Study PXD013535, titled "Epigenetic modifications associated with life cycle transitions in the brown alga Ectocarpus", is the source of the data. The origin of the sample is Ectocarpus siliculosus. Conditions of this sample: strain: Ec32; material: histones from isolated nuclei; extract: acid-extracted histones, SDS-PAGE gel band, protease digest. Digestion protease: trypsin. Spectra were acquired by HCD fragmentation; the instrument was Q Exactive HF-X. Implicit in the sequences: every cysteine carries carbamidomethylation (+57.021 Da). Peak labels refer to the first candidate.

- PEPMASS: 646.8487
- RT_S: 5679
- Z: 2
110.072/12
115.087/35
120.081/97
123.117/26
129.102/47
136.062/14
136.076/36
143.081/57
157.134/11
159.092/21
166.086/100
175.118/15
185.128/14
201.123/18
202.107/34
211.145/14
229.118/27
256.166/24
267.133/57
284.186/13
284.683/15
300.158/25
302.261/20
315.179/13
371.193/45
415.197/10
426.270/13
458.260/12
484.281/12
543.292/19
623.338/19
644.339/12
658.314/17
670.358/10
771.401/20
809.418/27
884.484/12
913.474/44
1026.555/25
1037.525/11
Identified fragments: [(115.087, "a2"), (120.081, "Imm-F"), (143.081, "b2"), (157.134, "internal AL-CO"), (159.092, "Imm-W"), (166.086, "y1"), (185.128, "internal AL"), (201.123, "internal LD-CO"), (229.118, "internal LD"), (256.166, "b3"), (267.133, "y2"), (300.158, "internal ALD"), (315.179, "internal WK"), (371.193, "b4"), (415.197, "internal DLW"), (458.260, "internal KDIT"), (484.281, "b5"), (543.292, "internal DLWK"), (623.338, "y5"), (670.358, "b6"), (809.418, "y6"), (913.474, "b8"), (1026.555, "b9"), (1037.525, "y8")]
Top hit: AALDLWKDITF (99%)
Monoisotopic mass: 1291.6812 Da; Bonds covered: 8 of 10; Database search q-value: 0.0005; Protein's organism: Ectocarpus siliculosus; Peptide ends: one end was not made by the enzyme